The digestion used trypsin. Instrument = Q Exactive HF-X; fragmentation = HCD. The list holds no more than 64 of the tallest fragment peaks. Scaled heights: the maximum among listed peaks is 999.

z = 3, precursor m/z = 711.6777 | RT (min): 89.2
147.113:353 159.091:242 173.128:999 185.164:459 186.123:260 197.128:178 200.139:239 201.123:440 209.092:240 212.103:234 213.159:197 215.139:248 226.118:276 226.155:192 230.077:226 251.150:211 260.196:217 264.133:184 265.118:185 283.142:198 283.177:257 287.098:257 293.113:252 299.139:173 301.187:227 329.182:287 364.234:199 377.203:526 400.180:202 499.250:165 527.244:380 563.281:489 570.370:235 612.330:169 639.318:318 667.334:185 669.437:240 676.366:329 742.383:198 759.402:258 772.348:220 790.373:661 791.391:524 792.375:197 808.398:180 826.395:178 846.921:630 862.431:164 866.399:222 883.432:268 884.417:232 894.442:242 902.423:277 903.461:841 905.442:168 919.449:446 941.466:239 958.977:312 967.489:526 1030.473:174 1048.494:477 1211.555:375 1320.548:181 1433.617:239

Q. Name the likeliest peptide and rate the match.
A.
1) VINDGLFYYEQDLWTEK 0.99

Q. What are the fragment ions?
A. [(147.11, "y1"), (377.20, "y3"), (563.28, "y4"), (676.37, "y5"), (791.39, "y6"), (919.45, "y7"), (1048.49, "y8"), (1211.56, "y9"), (213.16, "b2"), (499.25, "b5"), (612.33, "b6"), (759.40, "b7"), (902.42, "y7-NH3"), (1030.47, "y8-H2O"), (905.44, "b8-NH3"), (185.16, "a2"), (287.10, "internal-NDG"), (400.18, "internal-INDG"), (159.09, "immonium W")]

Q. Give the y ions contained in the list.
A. y1, y3, y4, y5, y6, y7, y8 and y9.

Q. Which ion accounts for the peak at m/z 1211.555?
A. You are looking at y9 at m/z 1211.555, which corresponds to the last 9 residues (YEQDLWTEK), charge 1+.

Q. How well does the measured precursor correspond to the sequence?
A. The theoretical m/z is 711.6774, which gives an error of +0.5 ppm.

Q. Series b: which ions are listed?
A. b2, b5, b6 and b7.